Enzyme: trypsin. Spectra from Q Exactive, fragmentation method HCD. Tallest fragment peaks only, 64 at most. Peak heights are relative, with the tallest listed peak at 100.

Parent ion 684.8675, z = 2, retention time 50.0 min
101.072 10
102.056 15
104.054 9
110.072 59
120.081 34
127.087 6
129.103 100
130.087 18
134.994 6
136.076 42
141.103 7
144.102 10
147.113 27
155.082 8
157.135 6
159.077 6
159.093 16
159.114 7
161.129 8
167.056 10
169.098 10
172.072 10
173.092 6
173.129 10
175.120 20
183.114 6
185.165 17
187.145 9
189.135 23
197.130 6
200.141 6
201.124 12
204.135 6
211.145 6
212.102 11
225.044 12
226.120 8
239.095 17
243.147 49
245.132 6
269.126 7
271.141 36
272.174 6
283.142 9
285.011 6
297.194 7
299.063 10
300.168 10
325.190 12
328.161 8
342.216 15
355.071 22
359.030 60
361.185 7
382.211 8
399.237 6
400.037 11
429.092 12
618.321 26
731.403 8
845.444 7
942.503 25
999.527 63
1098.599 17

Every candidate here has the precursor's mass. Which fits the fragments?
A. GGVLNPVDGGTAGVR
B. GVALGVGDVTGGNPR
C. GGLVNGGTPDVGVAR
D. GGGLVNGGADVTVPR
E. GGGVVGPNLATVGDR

Option E, GGGVVGPNLATVGDR.

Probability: 99%
Annotated peaks:
172.072 b3
175.120 y1
243.147 a4
269.126 int GPN
271.141 b4
325.190 int PNL
382.211 int GPNL
618.321 y6
731.403 y7
845.444 y8
942.503 y9
999.527 y10
1098.599 y11